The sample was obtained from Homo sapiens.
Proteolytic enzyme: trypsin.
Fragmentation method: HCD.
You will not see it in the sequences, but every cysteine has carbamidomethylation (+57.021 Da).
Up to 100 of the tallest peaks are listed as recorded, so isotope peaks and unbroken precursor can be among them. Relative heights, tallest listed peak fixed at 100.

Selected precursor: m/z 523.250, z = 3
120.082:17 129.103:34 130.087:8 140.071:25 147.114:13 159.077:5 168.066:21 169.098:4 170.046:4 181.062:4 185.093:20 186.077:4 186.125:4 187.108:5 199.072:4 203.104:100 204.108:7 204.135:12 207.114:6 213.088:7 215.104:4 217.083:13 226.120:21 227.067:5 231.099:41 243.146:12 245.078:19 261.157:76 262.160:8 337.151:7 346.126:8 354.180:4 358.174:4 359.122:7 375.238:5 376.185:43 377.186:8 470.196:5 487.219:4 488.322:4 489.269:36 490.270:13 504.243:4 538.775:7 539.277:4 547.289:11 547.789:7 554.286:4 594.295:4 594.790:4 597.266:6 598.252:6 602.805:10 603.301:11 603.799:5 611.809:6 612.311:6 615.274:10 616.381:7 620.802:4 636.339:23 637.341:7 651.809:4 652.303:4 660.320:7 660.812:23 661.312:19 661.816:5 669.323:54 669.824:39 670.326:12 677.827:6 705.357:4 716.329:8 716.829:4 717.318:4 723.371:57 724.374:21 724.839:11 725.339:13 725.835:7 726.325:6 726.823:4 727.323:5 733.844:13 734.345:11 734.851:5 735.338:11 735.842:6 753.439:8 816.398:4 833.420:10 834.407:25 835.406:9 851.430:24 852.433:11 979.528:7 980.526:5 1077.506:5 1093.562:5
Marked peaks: 147.114 = y1 +K; 204.135 = y2 +G; 261.157 = y3 +G; 376.185 = y4 +D; 489.269 = y5 +L; 636.339 = y6 +F; 723.371 = y7 +S; 851.430 = y8 +Q; 979.528 = y9 +K; 1093.562 = y10 +N; 547.289 = y10(2+); 611.809 = y11(2+) +E; 669.323 = y12(2+) +D; 733.844 = y13(2+) +E; 231.099 = b2 +TE; 346.126 = b3 +D; 129.103 = y1-18; 130.087 = y1-17; 186.125 = y2-18; 187.108 = y2-17; 243.146 = y3-18; 358.174 = y4-18; 705.357 = y7-18; 833.420 = y8-18; 834.407 = y8-17; 538.775 = y10-17(2+); 602.805 = y11-18(2+); 603.301 = y11-17(2+); 660.320 = y12-18(2+); 660.812 = y12-17(2+); 724.839 = y13-18(2+); 213.088 = b2-18; 203.104 = a2; 217.083 = internal ED-28; 227.067 = internal ED-18; 245.078 = internal ED; 359.122 = internal DEN; 487.219 = internal DENK; 120.082 = F immonium; 204.108 = a2 iso1; 262.160 = y3 iso1; 377.186 = y4 iso1; 490.270 = y5 iso1; 539.277 = y10-17(2+) iso1; 547.789 = y10(2+) iso1; 603.799 = y11-17(2+) iso1; 612.311 = y11(2+) iso1; 637.341 = y6 iso1; 661.312 = y12-17(2+) iso1; 661.816 = y12-17(2+) iso2; 669.824 = y12(2+) iso1; 670.326 = y12(2+) iso2; 724.374 = y7 iso1; 725.339 = y13-18(2+) iso1; 725.835 = y13-18(2+) iso2; 734.345 = y13(2+) iso1; 734.851 = y13(2+) iso2; 835.406 = y8-17 iso1; 852.433 = y8 iso1; 980.526 = y9 iso1
First choice: TEDENKQSFLDGGK
Assignment confidence: 0.99
Mods: none
Chemical formula: C65H102N18O27
Theoretical neutral mass: 1566.7162 Da
Intensity explained: 78%
Bond coverage: 13 of 13
Protein's organism: Homo sapiens
Precursor neutral mass: 1566.728 Da
Order taken from the database: none